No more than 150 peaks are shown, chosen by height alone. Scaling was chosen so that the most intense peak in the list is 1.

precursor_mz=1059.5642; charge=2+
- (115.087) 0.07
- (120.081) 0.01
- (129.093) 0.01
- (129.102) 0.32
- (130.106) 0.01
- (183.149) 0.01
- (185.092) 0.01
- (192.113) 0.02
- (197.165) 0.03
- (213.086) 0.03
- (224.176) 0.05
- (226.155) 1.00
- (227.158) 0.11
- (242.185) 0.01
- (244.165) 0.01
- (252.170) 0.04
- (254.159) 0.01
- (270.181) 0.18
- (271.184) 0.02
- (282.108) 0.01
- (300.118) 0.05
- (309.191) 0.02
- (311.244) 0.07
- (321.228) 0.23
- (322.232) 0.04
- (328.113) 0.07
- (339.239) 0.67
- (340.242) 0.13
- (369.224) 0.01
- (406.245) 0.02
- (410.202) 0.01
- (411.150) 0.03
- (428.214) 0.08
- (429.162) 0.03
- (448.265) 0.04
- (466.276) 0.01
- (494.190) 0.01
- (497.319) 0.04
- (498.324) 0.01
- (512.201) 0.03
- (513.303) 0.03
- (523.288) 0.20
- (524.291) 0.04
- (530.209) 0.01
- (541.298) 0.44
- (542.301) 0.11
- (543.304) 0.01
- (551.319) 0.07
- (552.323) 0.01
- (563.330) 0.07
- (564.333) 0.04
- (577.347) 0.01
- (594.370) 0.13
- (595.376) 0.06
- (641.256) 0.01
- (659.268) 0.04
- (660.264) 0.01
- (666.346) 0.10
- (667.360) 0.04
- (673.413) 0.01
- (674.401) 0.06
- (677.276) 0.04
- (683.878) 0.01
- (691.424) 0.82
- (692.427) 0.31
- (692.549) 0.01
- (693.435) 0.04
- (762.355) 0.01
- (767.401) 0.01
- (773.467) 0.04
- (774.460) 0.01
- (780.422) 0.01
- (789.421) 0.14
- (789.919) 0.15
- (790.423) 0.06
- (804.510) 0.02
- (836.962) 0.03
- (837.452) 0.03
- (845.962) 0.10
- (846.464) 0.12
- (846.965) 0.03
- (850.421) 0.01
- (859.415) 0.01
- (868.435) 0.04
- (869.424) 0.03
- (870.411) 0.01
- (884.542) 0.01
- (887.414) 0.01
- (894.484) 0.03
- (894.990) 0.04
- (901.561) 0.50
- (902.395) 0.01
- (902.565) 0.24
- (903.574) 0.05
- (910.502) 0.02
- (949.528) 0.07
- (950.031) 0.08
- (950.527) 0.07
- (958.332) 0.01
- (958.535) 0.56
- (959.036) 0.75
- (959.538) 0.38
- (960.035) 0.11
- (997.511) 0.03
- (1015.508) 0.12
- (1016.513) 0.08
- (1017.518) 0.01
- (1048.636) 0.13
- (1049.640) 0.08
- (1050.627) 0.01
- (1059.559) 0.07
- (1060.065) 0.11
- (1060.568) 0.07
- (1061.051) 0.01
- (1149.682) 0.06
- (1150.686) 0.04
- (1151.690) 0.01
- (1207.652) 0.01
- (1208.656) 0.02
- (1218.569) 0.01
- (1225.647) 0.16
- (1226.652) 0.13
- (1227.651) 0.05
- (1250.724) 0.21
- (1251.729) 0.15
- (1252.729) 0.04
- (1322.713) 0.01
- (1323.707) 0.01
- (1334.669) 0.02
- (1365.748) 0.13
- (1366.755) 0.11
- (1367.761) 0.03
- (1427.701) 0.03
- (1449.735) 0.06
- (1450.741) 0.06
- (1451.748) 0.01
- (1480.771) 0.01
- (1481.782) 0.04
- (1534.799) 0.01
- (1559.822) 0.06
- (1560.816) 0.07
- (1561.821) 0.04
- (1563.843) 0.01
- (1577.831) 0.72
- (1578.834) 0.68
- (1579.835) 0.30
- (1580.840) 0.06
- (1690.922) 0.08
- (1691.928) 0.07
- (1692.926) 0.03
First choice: SDPKLPDDTTFPLPPPRPK
How sure: almost certain, 99%
Mods: none | Chemical formula: C97H152N24O29 | Calculated mass: 2117.1157 Da | Mass error: -0.9 ppm | Matched intensity: 84% | Backbone bonds with an ion: 15 of 18 | Organism: Homo sapiens | Neutral mass: 2117.114 Da | Residues whose order the peaks leave open: S1-D2, P16-R17, P18-K19
Marked peaks: {"120.081": "imm F", "129.102": "y_1-H2O", "130.106": "y_1-H2O M+1", "185.092": "DP-CO internal", "213.086": "DP internal", "226.155": "y_2-H2O", "227.158": "y_2-H2O M+1", "242.185": "KL internal", "244.165": "y_2", "254.159": "PR internal", "282.108": "b_3-H2O", "300.118": "b_3", "328.113": "PDD internal", "339.239": "PKL internal", "340.242": "PKL internal M+1", "410.202": "b_4-H2O", "428.214": "b_4", "429.162": "PDDT internal", "448.265": "PPPR internal", "497.319": "y_4", "498.324": "y_4 M+1", "513.303": "a_5", "523.288": "b_5-H2O", "524.291": "b_5-H2O M+1", "530.209": "PDDTT internal", "541.298": "b_5", "542.301": "b_5 M+1", "543.304": "b_5 M+2", "551.319": "PKLPD internal", "552.323": "PKLPD internal M+1", "577.347": "y_5-NH3", "594.370": "y_5", "595.376": "y_5 M+1", "666.346": "PKLPDD internal", "674.401": "y_6-NH3", "677.276": "PDDTTF internal", "691.424": "y_6", "692.427": "y_6 M+1", "693.435": "y_6 M+2", "780.422": "y_14-H2O^2+", "789.421": "y_14^2+", "789.919": "y_14^2+ M+1", "790.423": "y_14^2+ M+2", "804.510": "y_7", "836.962": "y_15-H2O^2+", "837.452": "y_15-NH3^2+", "845.962": "y_15^2+", "846.464": "y_15^2+ M+1", "846.965": "y_15^2+ M+2", "884.542": "y_8-NH3", "901.561": "y_8", "902.565": "y_8 M+1", "903.574": "y_8 M+2", "949.528": "y_17-H2O^2+", "950.031": "y_17-H2O^2+ M+1", "950.527": "y_17-H2O^2+ M+2", "958.535": "y_17^2+", "959.036": "y_17^2+ M+1", "959.538": "y_17^2+ M+2", "960.035": "y_17^2+ M+3", "1048.636": "y_9", "1049.640": "y_9 M+1", "1059.559": "parent^2+", "1060.065": "parent^2+ M+1", "1060.568": "parent^2+ M+2", "1149.682": "y_10", "1150.686": "y_10 M+1", "1151.690": "y_10 M+2", "1250.724": "y_11", "1251.729": "y_11 M+1", "1252.729": "y_11 M+2", "1365.748": "y_12", "1366.755": "y_12 M+1", "1367.761": "y_12 M+2", "1427.701": "b_13", "1480.771": "y_13", "1559.822": "y_14-H2O", "1560.816": "y_14-NH3", "1561.821": "y_14-NH3 M+1", "1577.831": "y_14", "1578.834": "y_14 M+1", "1579.835": "y_14 M+2", "1580.840": "y_14 M+3", "1690.922": "y_15", "1691.928": "y_15 M+1", "1692.926": "y_15 M+2"}

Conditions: The sample was obtained from Homo sapiens. Peptides were generated by digestion with trypsin. Fragmentation was carried out by HCD.